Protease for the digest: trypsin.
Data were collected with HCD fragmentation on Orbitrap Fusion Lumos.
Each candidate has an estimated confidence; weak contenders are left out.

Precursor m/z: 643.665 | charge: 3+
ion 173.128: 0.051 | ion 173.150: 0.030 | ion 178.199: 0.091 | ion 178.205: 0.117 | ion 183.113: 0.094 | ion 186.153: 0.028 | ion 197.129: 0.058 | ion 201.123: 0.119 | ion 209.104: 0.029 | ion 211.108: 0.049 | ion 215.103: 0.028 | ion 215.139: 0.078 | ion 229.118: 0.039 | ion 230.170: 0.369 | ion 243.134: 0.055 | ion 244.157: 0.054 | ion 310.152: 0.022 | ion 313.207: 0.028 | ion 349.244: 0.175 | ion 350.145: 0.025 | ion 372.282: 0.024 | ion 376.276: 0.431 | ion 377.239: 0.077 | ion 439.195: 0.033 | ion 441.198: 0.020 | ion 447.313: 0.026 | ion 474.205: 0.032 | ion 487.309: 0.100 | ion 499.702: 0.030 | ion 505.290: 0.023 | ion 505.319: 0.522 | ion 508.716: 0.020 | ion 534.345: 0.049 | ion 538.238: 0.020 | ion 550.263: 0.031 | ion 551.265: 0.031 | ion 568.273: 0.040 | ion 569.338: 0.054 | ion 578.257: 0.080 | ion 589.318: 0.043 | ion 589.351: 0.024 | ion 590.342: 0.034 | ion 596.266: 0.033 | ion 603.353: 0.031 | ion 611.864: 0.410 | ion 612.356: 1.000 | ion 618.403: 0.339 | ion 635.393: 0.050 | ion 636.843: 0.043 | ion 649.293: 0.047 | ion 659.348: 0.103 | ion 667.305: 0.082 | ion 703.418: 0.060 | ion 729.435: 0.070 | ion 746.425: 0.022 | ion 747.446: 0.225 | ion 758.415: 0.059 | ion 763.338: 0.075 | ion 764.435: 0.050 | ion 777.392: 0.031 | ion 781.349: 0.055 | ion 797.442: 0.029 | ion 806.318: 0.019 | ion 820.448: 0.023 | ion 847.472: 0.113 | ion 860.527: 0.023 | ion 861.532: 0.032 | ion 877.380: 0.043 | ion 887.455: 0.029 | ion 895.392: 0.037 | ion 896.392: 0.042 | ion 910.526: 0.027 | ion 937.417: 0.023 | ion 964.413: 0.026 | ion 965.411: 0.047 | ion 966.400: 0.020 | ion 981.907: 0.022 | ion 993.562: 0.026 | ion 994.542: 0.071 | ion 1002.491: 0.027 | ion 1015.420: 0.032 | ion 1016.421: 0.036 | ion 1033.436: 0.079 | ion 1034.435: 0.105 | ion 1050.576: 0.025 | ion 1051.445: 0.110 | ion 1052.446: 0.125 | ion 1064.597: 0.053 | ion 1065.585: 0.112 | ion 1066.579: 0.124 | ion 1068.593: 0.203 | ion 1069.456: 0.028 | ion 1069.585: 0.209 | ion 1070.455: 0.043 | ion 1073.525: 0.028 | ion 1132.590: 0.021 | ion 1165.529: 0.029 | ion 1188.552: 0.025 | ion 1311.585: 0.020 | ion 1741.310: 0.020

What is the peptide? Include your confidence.
EVETHANNSSIELEK[TMT6plex]
Confidence: confident
Not ruled out: none close

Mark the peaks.
376.276 y1
505.319 y2
618.403 y3
747.446 y4
860.527 y5
229.118 b2
596.266 b5
667.305 b6
781.349 b7
895.392 b8
1069.456 b10
1311.585 b12
487.309 y2-H2O
244.157 y2-H2O++
729.435 y4-H2O
211.108 b2-H2O
441.198 b4-H2O
578.257 b5-H2O
649.293 b6-H2O
763.338 b7-H2O
877.380 b8-H2O
439.195 b8-H2O++
964.413 b9-H2O
1051.445 b10-H2O
201.123 a2
568.273 a5
310.152 int(THA)
230.170 tag ion
896.392 b8 isotope
1052.446 b10-H2O isotope